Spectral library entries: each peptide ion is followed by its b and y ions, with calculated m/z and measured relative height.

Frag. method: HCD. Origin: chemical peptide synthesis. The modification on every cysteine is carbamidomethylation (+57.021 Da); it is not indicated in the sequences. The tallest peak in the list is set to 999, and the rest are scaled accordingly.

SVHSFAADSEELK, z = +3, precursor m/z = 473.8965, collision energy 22
147.113 90 y1
187.108 10 b2
260.197 130 y2
279.637 20 b5^2+
303.161 150 y5^2+
315.156 180 b6^2+
324.167 50 b3
350.674 230 b7^2+
360.674 180 y6^2+
389.239 110 y3
396.193 140 y7^2+
408.188 250 b8^2+
411.199 40 b4
431.711 30 y8^2+
451.704 70 b9^2+
516.225 10 b10^2+
518.282 230 y4
558.267 130 b5
580.746 20 b11^2+
605.314 679 y5
617.291 50 y11^2+
629.304 729 b6
700.341 230 b7
720.341 999 y6
791.378 340 y7
815.368 100 b8
862.415 20 y8
902.400 10 b9
1160.485 20 b11

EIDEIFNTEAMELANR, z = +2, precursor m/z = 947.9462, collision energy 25
175.119 30 y1
243.134 30 b2
289.162 90 y2
358.161 120 b3
360.199 150 y3
473.283 140 y4
487.203 400 b4
600.288 210 b5
602.326 130 y5
733.366 140 y6
747.356 90 b6
804.403 240 y7
861.399 40 b7
933.446 240 y8
1034.494 250 y9
1148.536 430 y10
1295.605 999 y11
1408.689 160 y12
1652.758 90 y14

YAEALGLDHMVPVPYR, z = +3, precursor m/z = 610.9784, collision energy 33
175.119 120 y1
235.108 639 b2
316.182 30 y5^2+
338.182 20 y2
364.150 170 b3
435.187 40 b4
435.235 280 y3
485.735 30 b9^2+
499.766 120 y8^2+
534.303 40 y4
548.271 30 b5
557.279 60 y9^2+
613.821 30 y10^2+
631.356 999 y5
642.332 330 y11^2+
698.874 290 y12^2+
730.425 290 y6
734.392 310 y13^2+
798.914 400 y14^2+
834.432 260 y15^2+
861.465 210 y7
970.463 20 b9
998.524 110 y8
1101.503 10 b10
1113.551 100 y9
1226.635 20 y10
1283.656 60 y11